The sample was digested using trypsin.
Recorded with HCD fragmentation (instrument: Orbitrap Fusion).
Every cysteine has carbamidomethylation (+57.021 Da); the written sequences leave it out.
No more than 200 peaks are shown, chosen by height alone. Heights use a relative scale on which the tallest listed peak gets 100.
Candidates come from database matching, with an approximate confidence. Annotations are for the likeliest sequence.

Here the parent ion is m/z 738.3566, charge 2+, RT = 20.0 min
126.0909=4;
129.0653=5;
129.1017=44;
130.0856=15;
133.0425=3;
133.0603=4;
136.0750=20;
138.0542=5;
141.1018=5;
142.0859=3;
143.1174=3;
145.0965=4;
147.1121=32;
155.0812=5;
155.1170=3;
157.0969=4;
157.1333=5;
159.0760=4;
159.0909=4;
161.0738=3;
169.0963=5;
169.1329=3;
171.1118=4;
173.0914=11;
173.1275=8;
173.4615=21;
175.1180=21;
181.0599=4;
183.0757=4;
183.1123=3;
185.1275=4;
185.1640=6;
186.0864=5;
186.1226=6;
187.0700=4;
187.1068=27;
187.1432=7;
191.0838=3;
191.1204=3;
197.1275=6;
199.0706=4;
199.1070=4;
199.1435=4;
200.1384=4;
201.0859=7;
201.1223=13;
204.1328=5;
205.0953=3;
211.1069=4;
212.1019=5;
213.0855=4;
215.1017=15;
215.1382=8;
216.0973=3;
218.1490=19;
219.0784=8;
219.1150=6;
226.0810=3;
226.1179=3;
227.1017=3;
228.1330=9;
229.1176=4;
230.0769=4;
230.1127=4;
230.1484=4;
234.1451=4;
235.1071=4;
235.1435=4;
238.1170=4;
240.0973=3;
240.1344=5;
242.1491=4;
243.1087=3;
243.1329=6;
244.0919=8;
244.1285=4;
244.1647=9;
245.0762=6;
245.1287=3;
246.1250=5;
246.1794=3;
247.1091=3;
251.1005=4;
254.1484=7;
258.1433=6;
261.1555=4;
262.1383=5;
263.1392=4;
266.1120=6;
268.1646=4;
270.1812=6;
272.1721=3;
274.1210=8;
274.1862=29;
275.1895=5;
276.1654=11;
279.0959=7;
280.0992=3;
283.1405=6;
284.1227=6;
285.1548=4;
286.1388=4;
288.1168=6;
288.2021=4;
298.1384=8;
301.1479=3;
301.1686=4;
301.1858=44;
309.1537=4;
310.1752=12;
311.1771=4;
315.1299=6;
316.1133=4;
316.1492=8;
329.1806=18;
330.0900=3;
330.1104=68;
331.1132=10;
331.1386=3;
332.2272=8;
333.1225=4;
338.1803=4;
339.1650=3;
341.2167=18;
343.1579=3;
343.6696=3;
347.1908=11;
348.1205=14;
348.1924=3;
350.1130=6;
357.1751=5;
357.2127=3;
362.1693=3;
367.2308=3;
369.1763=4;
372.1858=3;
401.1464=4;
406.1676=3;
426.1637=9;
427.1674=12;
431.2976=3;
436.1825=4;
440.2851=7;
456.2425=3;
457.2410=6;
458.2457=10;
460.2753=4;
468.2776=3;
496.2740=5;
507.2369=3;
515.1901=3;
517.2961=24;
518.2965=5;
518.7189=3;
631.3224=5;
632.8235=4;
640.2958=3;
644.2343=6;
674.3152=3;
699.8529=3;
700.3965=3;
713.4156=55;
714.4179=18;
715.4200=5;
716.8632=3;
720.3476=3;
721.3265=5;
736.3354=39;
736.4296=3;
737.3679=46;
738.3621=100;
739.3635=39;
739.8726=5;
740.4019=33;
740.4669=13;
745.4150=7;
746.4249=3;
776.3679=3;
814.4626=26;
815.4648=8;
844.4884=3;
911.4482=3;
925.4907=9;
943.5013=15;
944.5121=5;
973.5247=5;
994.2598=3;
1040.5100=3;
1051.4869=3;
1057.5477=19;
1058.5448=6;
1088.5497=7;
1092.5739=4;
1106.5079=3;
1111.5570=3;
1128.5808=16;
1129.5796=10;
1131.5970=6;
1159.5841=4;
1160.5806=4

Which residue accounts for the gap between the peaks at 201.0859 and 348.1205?
Gap of 147.0346 observed, consistent with residue mass 147.0354 for methionine (M) with oxidation.

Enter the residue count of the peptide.
14 residues long.

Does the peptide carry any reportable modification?
Yes, it carries oxidation on M3.

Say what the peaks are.
y1 +K at 147.1121, y2 +A at 218.1490, y3 +E at 347.1908, y4 +L at 460.2753, y5 +G at 517.2961, y7 +PV at 713.4156, y7++ at 357.2127, y8 +T at 814.4626, y9 +E at 943.5013, y10 +N at 1057.5477, y11 +A at 1128.5808, b2 +EA at 201.0859, b3 +M(ox) at 348.1205, y1-H2O at 129.1017, y1-NH3 at 130.0856, y2-H2O at 200.1384, y2-NH3 at 201.1223, y3-H2O at 329.1806, y9-H2O at 925.4907, y11-NH3 at 1111.5570, b2-H2O at 183.0757, b3-CH4SO at 284.1227, b3-H2O at 330.1104, b4-H2O at 401.1464, b5-H2O at 515.1901, b6-H2O at 644.2343, a2 at 173.0914, int(PVG) at 254.1484, int(VGL) at 270.1812, int(ANE) at 315.1299, int(M(ox)AN) at 333.1225, int(PVGL) at 367.2308, int(PVGLE) at 496.2740, b3-H2O isotope at 331.1132, y3 isotope at 348.1924, y5 isotope at 518.2965, y7 isotope at 714.4179, y7 2nd isotope at 715.4200, y8 isotope at 815.4648, y9 isotope at 944.5121, y10 isotope at 1058.5448, y11 isotope at 1129.5796

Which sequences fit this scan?
EAM(ox)ANETPVGLEAK (99%)

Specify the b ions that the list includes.
b2 and b3.

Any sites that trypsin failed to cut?
There are none.

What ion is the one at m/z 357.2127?
The signal at m/z 357.2127 is annotated y7++: the last 7 residues (PVGLEAK), charge 2+.

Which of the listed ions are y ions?
y1, y2, y3, y4, y5, y7, y8, y9, y10 and y11.